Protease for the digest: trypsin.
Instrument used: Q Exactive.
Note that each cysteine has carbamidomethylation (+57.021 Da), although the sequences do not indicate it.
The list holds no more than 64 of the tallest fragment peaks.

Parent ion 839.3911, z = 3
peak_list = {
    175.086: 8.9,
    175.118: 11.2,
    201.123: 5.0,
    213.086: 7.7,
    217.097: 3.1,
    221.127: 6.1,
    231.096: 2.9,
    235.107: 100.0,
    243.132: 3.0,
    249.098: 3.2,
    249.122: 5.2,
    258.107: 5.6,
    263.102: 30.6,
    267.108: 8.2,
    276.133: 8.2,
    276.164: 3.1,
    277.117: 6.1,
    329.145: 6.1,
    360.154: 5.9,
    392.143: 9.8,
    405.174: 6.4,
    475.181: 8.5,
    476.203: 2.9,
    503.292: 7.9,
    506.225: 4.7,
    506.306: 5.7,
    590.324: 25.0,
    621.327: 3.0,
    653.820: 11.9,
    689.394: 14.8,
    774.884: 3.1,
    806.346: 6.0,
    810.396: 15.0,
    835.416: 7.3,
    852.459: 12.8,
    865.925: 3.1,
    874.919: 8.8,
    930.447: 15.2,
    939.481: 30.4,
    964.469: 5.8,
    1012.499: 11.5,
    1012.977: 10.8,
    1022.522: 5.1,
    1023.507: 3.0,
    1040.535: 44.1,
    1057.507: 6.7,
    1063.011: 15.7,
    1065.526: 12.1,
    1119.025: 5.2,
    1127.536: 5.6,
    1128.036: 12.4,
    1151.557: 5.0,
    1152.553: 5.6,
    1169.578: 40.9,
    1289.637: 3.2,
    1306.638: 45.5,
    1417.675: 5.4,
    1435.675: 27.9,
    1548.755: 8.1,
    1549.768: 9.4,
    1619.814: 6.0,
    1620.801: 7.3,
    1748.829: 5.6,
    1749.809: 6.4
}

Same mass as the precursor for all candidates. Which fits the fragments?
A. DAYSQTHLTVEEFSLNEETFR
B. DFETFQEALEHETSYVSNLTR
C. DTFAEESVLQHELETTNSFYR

Candidate B, DFETFQEALEHETSYVSNLTR. Count of matched b and y ions: 1 for A, 23 for B and 2 for C.

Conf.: 0.99
Peak annotations:
y1 175.118
y2 276.164
y4 503.292
y5 590.324
y6 689.394
y7 852.459
y8 939.481
y9 1040.535
y10 1169.578
y11 1306.638
y11^2 653.820
y12 1435.675
y13 1548.755
y13^2 774.884
y14 1619.814
y14^2 810.396
y15 1748.829
y15^2 874.919
y17^2 1012.499
y18^2 1063.011
y19^2 1127.536
b2 263.102
b3 392.143
y7-17 835.416
y9-18 1022.522
y9-17 1023.507
y10-18 1151.557
y10-17 1152.553
y12-18 1417.675
y15-18^2 865.925
y16-17^2 930.447
y19-17^2 1119.025
b4-18 475.181
a2 235.107
int. ET-18 213.086
int. TF-28 221.127
int. ET 231.096
int. LE 243.132
int. EH-18 249.098
int. TF 249.122
int. QE 258.107
int. EH 267.108
int. FQ 276.133
int. FE 277.117
int. QEA 329.145
int. FQE 405.174
int. ETFQ 506.225
y19^2 M+1 1128.036
y13 M+1 1549.768